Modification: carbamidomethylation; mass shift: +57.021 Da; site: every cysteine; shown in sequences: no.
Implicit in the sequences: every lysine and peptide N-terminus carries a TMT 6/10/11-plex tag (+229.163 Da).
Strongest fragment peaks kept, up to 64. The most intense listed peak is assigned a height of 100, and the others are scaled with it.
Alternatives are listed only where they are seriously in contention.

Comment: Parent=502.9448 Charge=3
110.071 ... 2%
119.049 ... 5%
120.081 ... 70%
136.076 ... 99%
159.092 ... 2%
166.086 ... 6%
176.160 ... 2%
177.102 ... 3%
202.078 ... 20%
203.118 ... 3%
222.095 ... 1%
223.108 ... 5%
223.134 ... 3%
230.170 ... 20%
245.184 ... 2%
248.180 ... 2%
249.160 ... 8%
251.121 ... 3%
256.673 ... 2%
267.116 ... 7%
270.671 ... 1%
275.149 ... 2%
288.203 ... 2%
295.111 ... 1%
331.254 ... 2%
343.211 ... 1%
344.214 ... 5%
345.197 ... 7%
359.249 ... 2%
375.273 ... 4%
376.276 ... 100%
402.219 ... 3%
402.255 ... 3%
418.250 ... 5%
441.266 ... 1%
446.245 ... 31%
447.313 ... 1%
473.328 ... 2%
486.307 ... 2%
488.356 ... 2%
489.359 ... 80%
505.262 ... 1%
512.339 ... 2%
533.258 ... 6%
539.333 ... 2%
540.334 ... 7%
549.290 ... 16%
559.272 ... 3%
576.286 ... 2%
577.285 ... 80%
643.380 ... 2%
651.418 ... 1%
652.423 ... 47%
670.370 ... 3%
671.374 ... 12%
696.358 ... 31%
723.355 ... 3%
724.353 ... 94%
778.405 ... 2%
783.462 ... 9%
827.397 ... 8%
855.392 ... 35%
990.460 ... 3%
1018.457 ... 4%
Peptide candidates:
  DTMFMYLK, probability 0.90
Formula: C64[13C]8H113N11[15N]2O17S2
Theoretical neutral mass: 1505.8028 Da
Error: +6.5 ppm
Matched intensity: 84%
Cleavages seen: 7 of 7
Observed mass: 1505.813 Da
Peak labels: {"376.276": "y1", "489.359": "y2", "245.184": "y2++", "652.423": "y3", "783.462": "y4", "345.197": "b1", "446.245": "b2", "577.285": "b3", "724.353": "b4", "855.392": "b5", "1018.457": "b6", "359.249": "y1-NH3", "559.272": "b3-H2O", "418.250": "a2", "549.290": "a3", "696.358": "a4", "827.397": "a5", "990.460": "a6", "267.116": "int. MY-CO", "295.111": "int. MY", "120.081": "F immonium", "136.076": "Y immonium", "230.170": "tag ion"}

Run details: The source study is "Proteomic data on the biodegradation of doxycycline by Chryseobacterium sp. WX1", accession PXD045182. Organism: Chryseobacterium sp. P567. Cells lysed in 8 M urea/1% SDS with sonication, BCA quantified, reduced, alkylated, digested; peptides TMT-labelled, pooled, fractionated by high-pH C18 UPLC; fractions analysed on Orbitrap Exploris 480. Conditions of this sample: strain: WX1; material: cells; time: 24 h; medium: doxycycline degradation medium. Enzymatic digestion was performed using trypsin. Instrument used: Orbitrap Exploris 480. Fragmentation used: HCD.